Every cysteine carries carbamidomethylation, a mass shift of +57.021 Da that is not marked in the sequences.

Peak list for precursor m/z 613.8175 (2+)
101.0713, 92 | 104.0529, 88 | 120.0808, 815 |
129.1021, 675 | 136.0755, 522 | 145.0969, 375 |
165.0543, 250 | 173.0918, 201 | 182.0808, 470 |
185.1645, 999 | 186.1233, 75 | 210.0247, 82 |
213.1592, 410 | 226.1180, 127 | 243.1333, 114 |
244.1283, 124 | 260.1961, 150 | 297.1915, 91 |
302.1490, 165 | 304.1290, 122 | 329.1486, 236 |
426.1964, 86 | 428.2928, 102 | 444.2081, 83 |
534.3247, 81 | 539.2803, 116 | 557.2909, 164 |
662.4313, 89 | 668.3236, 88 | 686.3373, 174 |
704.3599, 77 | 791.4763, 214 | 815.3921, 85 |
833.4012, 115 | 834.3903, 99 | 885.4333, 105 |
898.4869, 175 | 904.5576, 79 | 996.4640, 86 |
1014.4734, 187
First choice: VLEGKELEFY, 90%
PTMs: none
Error: -2.1 ppm
Bond coverage: 4 of 9
Organism: Homo sapiens
Measured neutral mass: 1225.620 Da
Peak annotations: 120.0808: F immonium | 136.0755: Y immonium | 182.0808: y1 | 185.1645: a2 | 186.1233: internal GK | 213.1592: b2 | 243.1333: internal LE | 329.1486: y2 | 444.2081: internal EGKE | 885.4333: y7 | 898.4869: b8 | 996.4640: y8-H2O | 1014.4734: y8

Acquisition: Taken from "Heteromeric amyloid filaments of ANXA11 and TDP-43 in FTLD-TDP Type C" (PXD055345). Source organism: Homo sapiens. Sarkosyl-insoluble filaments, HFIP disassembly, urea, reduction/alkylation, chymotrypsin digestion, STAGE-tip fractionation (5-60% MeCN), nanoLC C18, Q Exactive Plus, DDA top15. Recorded for this sample: material: prefrontal cortex, sarkosyl-insoluble filament extract; clinical group: FTLD-TDP type C; extract: sarkosyl-insoluble, chymotrypsin digest; fraction: 2. Protein cleavage by chymotrypsin. Measured on Q Exactive Plus (HCD).